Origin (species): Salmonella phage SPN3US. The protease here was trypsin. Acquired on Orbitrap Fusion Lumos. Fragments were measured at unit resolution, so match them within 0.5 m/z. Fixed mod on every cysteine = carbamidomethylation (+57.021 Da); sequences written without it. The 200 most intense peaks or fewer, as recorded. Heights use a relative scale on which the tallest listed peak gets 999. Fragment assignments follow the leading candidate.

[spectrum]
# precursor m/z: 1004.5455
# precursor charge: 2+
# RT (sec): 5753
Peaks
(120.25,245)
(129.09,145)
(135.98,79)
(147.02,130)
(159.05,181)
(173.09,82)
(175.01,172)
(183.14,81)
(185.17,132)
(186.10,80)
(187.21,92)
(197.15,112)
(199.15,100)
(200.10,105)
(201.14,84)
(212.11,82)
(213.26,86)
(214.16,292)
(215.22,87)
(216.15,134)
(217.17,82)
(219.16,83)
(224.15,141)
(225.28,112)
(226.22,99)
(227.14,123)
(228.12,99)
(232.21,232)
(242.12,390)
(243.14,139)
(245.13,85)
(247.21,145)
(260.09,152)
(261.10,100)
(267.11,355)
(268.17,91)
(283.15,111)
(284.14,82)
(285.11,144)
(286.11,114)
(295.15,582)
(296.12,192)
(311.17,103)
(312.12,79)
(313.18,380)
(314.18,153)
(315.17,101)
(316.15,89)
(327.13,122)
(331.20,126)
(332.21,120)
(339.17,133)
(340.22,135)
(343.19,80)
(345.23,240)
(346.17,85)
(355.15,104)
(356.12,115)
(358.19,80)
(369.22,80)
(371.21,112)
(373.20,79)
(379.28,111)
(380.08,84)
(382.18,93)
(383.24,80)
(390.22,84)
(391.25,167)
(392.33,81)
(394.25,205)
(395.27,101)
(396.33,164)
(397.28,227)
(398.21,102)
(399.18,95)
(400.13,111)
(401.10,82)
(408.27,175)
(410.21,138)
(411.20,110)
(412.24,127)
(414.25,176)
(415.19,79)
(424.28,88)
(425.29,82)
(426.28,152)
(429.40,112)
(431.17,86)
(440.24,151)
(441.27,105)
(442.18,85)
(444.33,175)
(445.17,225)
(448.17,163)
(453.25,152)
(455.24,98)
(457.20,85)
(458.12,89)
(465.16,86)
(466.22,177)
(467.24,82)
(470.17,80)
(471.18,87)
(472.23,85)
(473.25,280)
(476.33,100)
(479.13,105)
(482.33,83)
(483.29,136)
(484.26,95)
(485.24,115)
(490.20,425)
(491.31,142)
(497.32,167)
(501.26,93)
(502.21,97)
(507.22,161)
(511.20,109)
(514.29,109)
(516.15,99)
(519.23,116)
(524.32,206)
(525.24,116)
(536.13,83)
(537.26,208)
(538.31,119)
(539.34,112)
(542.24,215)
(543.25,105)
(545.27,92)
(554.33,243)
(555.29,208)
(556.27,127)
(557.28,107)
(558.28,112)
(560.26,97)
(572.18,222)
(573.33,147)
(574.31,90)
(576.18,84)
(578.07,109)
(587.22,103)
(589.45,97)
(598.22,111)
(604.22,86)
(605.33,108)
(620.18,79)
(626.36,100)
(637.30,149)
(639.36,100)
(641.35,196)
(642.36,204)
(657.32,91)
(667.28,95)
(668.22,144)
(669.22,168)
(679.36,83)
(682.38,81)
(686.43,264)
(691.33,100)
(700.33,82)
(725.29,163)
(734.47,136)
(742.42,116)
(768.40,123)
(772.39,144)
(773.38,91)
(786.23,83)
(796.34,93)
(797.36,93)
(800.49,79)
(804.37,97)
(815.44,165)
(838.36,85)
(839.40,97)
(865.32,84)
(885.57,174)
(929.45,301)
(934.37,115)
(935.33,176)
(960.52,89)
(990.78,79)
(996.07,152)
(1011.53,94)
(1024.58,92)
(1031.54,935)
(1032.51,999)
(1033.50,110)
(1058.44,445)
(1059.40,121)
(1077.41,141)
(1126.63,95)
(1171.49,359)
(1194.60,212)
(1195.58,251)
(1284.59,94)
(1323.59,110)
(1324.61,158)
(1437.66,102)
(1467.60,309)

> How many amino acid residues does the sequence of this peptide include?
The peptide has 18 residues.

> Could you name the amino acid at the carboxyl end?
It is lysine (K).

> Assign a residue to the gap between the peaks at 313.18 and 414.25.
That is a gap of 101.07, so it matches threonine (T) (residue mass 101.05).

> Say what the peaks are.
imm. Y (135.98), y1 (147.02), a2 (214.16), b2-H2O (224.15), b2 (242.12), y2 (260.09), a3 (285.11), b3-H2O (295.15), b3 (313.18), y3-H2O (373.20), y3 (391.25), b4 (414.25), a5 or y4-NH3 (473.25), b5-H2O (483.29), y4 (490.20), y4 M+1 (491.31), b5 (501.26), b6-H2O (554.33), b6 (572.18), y5-NH3 (620.18), y5 (637.30), a7 (657.32), b7-H2O (667.28), b7-NH3 (668.22), b8-H2O (796.34), b8-NH3 (797.36), y8 (934.37), y9 (1031.54), b11 (1171.49), y10 (1194.60), y11 (1323.59)

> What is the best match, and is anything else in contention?
#1 QLATSAIEYPPSLFVMIK	0.99